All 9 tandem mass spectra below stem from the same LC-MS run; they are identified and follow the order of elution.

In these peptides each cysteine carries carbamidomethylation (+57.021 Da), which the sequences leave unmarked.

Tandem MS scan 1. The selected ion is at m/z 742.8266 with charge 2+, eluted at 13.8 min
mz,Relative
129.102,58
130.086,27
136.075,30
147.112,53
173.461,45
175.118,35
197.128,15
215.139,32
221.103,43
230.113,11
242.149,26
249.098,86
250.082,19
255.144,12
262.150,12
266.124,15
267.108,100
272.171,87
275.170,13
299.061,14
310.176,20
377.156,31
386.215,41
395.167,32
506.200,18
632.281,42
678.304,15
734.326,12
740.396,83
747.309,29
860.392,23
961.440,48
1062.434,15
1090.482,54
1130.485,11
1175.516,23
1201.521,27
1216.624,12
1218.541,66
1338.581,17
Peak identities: 175.118 y(1) | 272.171 y(2) | 386.215 y(3) | 632.281 y(5) | 747.309 y(6) | 860.392 y(7) | 961.440 y(8) | 1090.482 y(9) | 1218.541 y(10) | 678.304 y(11)(2+) | 267.108 b(2) | 395.167 b(3) | 255.144 y(2)-17 | 1201.521 y(10)-17 | 1338.581 y(11)-17 | 249.098 b(2)-18 | 377.156 b(3)-18 | 506.200 b(4)-18 | 197.128 internal-TL-18 | 215.139 internal-TL | 266.124 internal-HQ
Sequence: EHQETLDMDNPR (very high)

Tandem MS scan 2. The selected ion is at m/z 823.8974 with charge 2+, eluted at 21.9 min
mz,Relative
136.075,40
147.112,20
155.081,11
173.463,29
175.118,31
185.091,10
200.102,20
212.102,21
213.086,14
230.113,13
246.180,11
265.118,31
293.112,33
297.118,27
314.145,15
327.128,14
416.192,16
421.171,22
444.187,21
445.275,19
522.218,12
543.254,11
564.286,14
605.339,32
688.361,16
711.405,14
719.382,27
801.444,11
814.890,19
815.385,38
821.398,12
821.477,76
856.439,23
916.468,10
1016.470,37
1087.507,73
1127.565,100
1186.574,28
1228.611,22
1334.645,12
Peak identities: 175.118 y(1) | 605.339 y(5) | 719.382 y(6) | 856.439 y(7) | 1016.470 y(8) | 1087.507 y(9) | 1186.574 y(10) | 200.102 b(2) | 314.145 b(3) | 297.118 b(3)-17 | 444.187 b(4)-17 | 543.254 b(5)-17 | 814.890 prec-18(2+) | 815.385 prec-17(2+) | 212.102 internal-NP | 136.075 imm(Y)
Sequence: QANFVACHNPAYVR (very high)

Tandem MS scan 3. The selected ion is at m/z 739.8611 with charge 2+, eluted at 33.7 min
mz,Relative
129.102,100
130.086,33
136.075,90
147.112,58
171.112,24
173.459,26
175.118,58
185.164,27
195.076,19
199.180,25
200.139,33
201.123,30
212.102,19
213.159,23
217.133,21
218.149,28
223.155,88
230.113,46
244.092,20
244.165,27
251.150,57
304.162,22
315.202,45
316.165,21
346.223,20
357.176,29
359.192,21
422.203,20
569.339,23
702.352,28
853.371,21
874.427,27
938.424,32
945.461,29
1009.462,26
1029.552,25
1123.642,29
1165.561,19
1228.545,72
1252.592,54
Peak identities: 175.118 y(1) | 304.162 y(2) | 938.424 y(8) | 1009.462 y(9) | 357.176 b(4) | 945.461 b(10) | 874.427 y(8)-64
Sequence: ADIGLAGM(ox)TVTEER (high)

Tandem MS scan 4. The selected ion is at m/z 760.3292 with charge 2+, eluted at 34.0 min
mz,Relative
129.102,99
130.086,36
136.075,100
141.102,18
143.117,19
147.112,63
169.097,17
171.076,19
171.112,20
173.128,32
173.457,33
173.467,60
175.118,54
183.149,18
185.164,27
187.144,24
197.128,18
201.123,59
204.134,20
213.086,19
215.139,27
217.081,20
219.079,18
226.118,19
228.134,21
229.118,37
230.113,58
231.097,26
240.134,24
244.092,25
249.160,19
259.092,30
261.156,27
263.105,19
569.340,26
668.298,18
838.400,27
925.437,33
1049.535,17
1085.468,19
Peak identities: 175.118 y(1) | 668.298 y(5) | 838.400 y(7) | 925.437 y(8) | 1085.468 y(9) | 231.097 b(2) | 213.086 b(2)-18 | 136.075 imm(Y)
Sequence: ETGFCSGIENYSR (very high)

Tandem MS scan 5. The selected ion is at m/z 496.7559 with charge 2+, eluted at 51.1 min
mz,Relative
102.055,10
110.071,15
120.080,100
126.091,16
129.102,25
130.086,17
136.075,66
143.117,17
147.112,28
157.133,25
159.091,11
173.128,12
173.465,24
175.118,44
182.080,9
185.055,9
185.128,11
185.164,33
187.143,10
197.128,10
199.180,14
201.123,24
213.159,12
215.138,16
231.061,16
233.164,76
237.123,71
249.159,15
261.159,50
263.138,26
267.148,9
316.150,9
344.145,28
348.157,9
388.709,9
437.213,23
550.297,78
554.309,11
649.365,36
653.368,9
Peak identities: 175.118 y(1) | 437.213 y(3) | 550.297 y(4) | 649.365 y(5) | 231.061 b(2) | 344.145 b(3) | 316.150 a(3) | 120.080 imm(F)
Sequence: DDLVLFDR (very high)

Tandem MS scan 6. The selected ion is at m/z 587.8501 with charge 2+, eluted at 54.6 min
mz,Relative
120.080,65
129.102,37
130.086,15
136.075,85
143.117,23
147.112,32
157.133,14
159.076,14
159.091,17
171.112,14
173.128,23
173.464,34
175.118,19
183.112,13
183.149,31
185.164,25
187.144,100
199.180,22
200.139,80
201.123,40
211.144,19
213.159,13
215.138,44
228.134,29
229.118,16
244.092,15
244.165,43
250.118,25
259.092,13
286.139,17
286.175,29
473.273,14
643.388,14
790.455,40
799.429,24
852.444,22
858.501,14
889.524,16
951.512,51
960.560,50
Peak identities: 175.118 y(1) | 643.388 y(5) | 790.455 y(6) | 889.524 y(7) | 960.560 y(8) | 215.138 b(2) | 286.175 b(3) | 187.144 a(2) | 120.080 imm(F)
Sequence: TIAVFINQIR (very high)

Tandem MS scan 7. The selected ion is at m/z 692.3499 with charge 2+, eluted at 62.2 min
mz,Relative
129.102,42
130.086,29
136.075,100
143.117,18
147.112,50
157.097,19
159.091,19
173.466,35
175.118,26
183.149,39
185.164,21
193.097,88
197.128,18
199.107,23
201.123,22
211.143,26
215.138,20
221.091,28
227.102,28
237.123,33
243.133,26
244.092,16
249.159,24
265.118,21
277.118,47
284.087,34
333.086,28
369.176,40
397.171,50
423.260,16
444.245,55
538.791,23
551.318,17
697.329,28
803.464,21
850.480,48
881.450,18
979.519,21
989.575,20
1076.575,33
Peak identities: 147.112 y(1) | 423.260 y(3) | 551.318 y(4) | 850.480 y(6) | 979.519 y(7) | 1076.575 y(8) | 538.791 y(8)(2+) | 221.091 b(2) | 129.102 y(1)-18 | 130.086 y(1)-17 | 193.097 a(2) | 136.075 imm(Y) | 159.091 imm(W)
Sequence: GYSPEWIQYIK (very high)

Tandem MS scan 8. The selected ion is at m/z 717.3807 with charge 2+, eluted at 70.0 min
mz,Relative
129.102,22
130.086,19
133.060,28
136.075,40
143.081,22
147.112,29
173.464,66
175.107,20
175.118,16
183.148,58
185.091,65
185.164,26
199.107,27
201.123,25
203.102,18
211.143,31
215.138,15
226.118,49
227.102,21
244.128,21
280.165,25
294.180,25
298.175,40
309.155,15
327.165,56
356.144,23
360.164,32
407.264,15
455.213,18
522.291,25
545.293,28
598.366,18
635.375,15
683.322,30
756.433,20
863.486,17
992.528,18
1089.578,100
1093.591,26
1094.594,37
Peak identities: 147.112 y(1) | 294.180 y(2) | 407.264 y(3) | 522.291 y(4) | 635.375 y(5) | 863.486 y(7) | 992.528 y(8) | 1089.578 y(9) | 545.293 y(9)(2+) | 143.081 b(2) | 244.128 b(3) | 129.102 y(1)-18 | 130.086 y(1)-17 | 226.118 b(3)-18 | 327.165 b(4)-18 | 356.144 internal-PEE | 455.213 internal-PEEV | 683.322 internal-PEEVID
Sequence: AATTPEEVIDIFK (very high)

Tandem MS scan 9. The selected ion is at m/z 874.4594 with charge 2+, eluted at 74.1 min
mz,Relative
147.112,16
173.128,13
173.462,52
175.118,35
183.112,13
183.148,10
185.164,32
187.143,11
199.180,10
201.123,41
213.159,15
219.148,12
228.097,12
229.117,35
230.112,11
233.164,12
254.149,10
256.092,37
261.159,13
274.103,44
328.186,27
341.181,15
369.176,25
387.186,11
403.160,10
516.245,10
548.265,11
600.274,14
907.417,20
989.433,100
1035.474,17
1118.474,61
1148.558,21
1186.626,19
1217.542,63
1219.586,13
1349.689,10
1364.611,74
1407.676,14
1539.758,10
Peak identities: 147.112 y(1) | 1186.626 y(11) | 1349.689 y(12) | 213.159 b(2) | 328.186 b(3) | 185.164 a(2)
Sequence: IVDAYGDALDQIVDLK (high)

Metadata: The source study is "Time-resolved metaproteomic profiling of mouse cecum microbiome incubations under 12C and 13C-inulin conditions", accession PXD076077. Protease: trypsin. Note that the data were acquired on Orbitrap Fusion with HCD fragmentation.